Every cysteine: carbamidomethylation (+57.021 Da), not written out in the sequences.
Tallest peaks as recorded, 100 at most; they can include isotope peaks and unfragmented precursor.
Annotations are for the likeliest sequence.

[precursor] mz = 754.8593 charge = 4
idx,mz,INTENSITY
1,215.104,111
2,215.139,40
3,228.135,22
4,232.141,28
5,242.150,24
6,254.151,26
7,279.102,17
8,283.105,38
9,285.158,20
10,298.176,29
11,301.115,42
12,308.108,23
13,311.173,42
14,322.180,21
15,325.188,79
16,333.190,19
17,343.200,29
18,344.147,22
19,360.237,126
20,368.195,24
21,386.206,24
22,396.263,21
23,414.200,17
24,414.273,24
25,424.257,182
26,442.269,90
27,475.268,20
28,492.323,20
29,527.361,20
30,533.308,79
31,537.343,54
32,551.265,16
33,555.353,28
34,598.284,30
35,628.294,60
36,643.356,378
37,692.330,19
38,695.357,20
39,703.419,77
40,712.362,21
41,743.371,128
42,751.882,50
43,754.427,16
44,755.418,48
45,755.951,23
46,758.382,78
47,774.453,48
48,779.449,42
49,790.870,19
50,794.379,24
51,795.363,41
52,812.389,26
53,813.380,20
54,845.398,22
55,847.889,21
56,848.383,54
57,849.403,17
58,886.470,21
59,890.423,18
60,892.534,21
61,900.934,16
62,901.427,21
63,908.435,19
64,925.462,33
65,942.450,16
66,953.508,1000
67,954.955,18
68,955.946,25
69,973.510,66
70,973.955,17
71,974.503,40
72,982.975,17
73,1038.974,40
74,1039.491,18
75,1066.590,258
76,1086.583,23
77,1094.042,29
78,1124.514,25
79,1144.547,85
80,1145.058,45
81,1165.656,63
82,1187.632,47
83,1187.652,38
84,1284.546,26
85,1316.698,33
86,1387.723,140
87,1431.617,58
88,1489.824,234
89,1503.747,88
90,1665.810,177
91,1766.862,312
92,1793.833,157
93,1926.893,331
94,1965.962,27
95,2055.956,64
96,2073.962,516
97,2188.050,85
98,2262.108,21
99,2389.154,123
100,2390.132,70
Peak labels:
- y3, 360.24
- y4, 475.27
- y6, 643.36
- y6(2+), 322.18
- y7, 758.38
- y8, 886.47
- y9, 973.51
- y10, 1086.58
- y11, 1187.63
- y12, 1316.70
- y13, 1387.72
- y14(2+), 751.88
- y15, 1665.81
- y16, 1766.86
- y17, 1926.89
- y18, 2073.96
- y19(2+), 1094.04
- y20(2+), 1144.55
- y21, 2389.15
- b2, 215.10
- b3, 344.15
- b6, 628.29
- y14-NH3(2+), 743.37
- y17-H2O(2+), 954.96
- y18-H2O, 2055.96
- b8-H2O, 812.39
- b8-NH3, 813.38
- b9-H2O, 925.46
- internal IT, 215.14
- internal NI, 228.14
- internal EGN-H2O, 283.11
- internal GNI, 285.16
- internal EGN, 301.12
- internal FC, 308.11
- internal GNIT, 386.21
- internal EGNI, 414.20
- y20(2+) 13C, 1145.06
Top candidate: DVEGNITTIFCTYDAETLSKDPADGRK
Est. probability: 99%
Elemental formula: C128H202N34O48S
Theoretical neutral mass: 3015.4131 Da
Precursor error: -1.7 ppm
Share of listed intensity explained: 47%
Bonds covered: 20 of 26
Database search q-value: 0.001
Source protein: Glutamine--tRNA ligase (glnS, A0A7H8UJB4)
Position in protein: 426-452
Neutral mass: 3015.408 Da

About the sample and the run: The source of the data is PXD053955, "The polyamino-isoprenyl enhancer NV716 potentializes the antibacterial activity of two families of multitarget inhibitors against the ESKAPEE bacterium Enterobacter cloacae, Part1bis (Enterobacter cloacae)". The sample derives from Enterobacter cloacae. Experimental condition: strain: ATCC 23355; material: cell lysate; extract: streptavidin enrichment of click-labelled proteins. Digestion: trypsin. Analysis was carried out on Q Exactive Plus. The peak lists were processed by MaxQuant, which moves fragments of known charge to their 1+ m/z.